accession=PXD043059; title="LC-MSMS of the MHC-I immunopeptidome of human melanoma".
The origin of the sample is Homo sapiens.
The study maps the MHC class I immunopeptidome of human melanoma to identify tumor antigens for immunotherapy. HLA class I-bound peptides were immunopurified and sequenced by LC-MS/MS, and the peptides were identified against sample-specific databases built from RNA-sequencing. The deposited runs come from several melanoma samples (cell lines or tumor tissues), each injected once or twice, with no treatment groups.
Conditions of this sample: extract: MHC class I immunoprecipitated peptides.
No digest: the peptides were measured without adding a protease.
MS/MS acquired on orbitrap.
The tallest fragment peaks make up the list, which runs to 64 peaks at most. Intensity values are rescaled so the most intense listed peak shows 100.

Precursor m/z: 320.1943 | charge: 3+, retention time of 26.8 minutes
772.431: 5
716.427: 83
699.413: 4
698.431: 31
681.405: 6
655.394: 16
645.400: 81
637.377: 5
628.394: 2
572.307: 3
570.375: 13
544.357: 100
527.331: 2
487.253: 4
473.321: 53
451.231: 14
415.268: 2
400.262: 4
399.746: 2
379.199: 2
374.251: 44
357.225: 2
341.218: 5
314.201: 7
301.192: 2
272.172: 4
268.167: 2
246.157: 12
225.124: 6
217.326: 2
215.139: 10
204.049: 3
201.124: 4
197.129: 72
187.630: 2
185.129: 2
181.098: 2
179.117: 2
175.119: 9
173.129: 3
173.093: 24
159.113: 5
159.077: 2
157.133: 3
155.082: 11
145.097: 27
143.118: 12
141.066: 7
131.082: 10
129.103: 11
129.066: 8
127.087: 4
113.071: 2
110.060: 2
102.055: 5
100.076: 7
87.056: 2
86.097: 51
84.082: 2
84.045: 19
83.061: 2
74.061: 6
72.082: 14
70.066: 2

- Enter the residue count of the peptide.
  9 residues.

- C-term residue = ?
  R, arginine.

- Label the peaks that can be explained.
  175.119 [y1 +R], 246.157 [y2 +A], 374.251 [y3 +K], 187.630 [y3++], 473.321 [y4 +V], 544.357 [y5 +A], 645.400 [y6 +T], 415.268 [y8++ +LA], 357.225 [y3-NH3], 179.117 [y3-NH3++], 527.331 [y5-NH3], 314.201 [y6-H2O++], 698.431 [y7-H2O], 699.413 [y7-NH3], 225.124 [b2-H2O], 102.055 [a1], 215.139 [a2], 145.097 [int AT-CO], 155.082 [int AT-H2O], 157.133 [int LA-CO], 173.093 [int AT], 185.129 [int LA], 72.082 [V immonium], 74.061 [T immonium], 84.045 [E-H2O immonium], 84.082 [K-NH3 immonium], 86.097 [L/I immonium]

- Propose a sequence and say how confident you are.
  ELATAVKAR
Match probability: 99%
Not ruled out: none

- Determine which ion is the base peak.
  m/z 544.357 = y5; the last 5 residues (AVKAR), charge 1+.

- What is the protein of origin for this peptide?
  Protein C1orf43 (C1orf43, Q9BWL3), residues 185 to 193.